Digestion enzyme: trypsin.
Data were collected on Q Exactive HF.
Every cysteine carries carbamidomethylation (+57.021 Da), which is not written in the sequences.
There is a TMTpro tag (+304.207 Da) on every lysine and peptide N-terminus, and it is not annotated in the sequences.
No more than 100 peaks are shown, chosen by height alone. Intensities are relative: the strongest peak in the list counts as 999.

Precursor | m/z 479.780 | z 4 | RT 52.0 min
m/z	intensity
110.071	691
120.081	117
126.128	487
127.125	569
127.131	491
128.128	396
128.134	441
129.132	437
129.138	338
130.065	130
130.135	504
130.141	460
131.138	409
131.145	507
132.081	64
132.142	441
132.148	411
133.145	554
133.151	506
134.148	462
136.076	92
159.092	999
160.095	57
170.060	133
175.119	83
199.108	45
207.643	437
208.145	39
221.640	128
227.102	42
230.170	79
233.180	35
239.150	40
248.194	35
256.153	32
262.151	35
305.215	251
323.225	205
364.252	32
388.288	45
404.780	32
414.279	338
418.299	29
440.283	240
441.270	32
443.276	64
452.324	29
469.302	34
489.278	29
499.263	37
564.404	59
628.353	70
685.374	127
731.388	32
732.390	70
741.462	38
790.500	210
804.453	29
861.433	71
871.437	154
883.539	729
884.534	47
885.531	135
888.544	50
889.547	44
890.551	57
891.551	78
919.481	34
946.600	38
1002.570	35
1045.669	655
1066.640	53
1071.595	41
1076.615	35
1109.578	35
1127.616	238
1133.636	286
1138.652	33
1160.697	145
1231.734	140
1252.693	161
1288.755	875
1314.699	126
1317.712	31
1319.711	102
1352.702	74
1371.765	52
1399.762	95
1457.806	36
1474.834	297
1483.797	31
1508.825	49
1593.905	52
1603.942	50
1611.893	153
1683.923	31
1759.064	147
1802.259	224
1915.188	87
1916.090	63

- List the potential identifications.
  HWGADVRPEIK [0.99]

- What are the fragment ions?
    564.404 y2
  790.500 y4
  946.600 y5
  1045.669 y6
  1160.697 y7
  1231.734 y8
  1288.755 y9
  1474.834 y10
  221.640 b1²⁺
  628.353 b2
  685.374 b3
  871.437 b5
  1352.702 b9
  1457.806 y10-NH3
  1109.578 b7-NH3
  414.279 a1
  1916.090 precursor
  199.108 int. PE-CO
  227.102 int. PE
  110.071 imm(H)
  159.092 imm(W)
  305.215 whole tag
  126.128 reporter
  127.125 reporter
  127.131 reporter
  128.128 reporter
  128.134 reporter
  129.132 reporter
  129.138 reporter
  130.135 reporter
  130.141 reporter
  131.138 reporter
  131.145 reporter
  132.142 reporter
  132.148 reporter
  133.145 reporter
  133.151 reporter
  134.148 reporter
  160.095 imm(W) isotope